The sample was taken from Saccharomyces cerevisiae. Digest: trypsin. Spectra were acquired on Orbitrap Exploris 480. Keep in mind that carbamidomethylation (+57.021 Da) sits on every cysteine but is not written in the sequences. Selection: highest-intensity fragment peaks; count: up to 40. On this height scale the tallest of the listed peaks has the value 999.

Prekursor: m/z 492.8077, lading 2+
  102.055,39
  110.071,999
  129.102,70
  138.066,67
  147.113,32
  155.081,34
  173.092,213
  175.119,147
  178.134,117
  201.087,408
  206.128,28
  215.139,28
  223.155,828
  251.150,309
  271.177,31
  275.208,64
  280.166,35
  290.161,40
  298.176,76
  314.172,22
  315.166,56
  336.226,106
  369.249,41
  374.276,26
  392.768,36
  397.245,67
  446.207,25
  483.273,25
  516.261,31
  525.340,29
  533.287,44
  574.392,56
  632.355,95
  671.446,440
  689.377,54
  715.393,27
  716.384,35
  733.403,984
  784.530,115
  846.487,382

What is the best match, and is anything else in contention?
AELPSLVKK [high]

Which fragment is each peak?
147.113 -> y1, 275.208 -> y2, 374.276 -> y3, 574.392 -> y5, 671.446 -> y6, 336.226 -> y6^2, 784.530 -> y7, 392.768 -> y7^2, 201.087 -> b2, 314.172 -> b3, 129.102 -> y1-H2O, 173.092 -> a2, 280.166 -> int LPS-H2O, 298.176 -> int LPS, 397.245 -> int PSLV, 525.340 -> int PSLVK, 102.055 -> imm E

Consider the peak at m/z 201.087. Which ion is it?
The signal at m/z 201.087 corresponds to b2, namely the first 2 residues (AE), charge 1+.